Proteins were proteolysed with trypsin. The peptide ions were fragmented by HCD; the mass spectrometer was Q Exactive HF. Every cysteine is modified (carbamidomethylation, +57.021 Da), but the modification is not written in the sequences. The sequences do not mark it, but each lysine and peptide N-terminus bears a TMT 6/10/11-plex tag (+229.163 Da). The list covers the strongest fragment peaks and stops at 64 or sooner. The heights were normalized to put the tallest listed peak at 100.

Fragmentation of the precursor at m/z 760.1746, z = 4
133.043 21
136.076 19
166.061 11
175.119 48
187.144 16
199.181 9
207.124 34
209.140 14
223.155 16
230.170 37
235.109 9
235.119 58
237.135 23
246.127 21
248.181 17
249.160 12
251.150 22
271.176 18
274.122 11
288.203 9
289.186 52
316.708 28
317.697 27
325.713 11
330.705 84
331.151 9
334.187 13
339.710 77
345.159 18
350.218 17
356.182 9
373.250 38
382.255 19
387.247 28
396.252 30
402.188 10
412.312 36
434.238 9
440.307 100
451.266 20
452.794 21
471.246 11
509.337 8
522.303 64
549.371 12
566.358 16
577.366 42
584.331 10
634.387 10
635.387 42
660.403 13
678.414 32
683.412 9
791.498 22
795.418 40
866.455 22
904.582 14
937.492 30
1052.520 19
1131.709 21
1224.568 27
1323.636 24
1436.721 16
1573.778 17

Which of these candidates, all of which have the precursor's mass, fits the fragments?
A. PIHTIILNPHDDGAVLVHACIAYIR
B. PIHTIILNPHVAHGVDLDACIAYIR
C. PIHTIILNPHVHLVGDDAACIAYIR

It is C, PIHTIILNPHVHLVGDDAACIAYIR.

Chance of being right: 99%
Peak assignments:
175.12 → y1 +R
288.20 → y2 +I
451.27 → y3 +Y
522.30 → y4 +A
635.39 → y5 +I
795.42 → y6 +C
866.46 → y7 +A
937.49 → y8 +A
1052.52 → y9 +D
1224.57 → y11 +GD
1323.64 → y12 +V
1436.72 → y13 +L
1573.78 → y14 +H
440.31 → b2 +PI
577.37 → b3 +H
289.19 → b3++
678.41 → b4 +T
339.71 → b4++
791.50 → b5 +I
396.25 → b5++
904.58 → b6 +I
452.79 → b6++
509.34 → b7++ +L
1131.71 → b8 +N
566.36 → b8++
683.41 → b10++ +PH
271.18 → y2-NH3
434.24 → y3-NH3
660.40 → b4-H2O
330.71 → b4-H2O++
387.25 → b5-H2O++
412.31 → a2
549.37 → a3
207.12 → internal PH-CO
209.14 → internal HV-CO
223.16 → internal IH-CO
235.11 → internal AY
235.12 → internal PH
237.14 → internal HV
246.13 → internal CI-CO
251.15 → internal IH
274.12 → internal CI
334.19 → internal PHV
345.16 → internal ACI
350.22 → internal VHL
471.25 → internal PHVH
584.33 → internal PHVHL
133.04 → immonium C(cam)
136.08 → immonium Y
230.17 → intact tag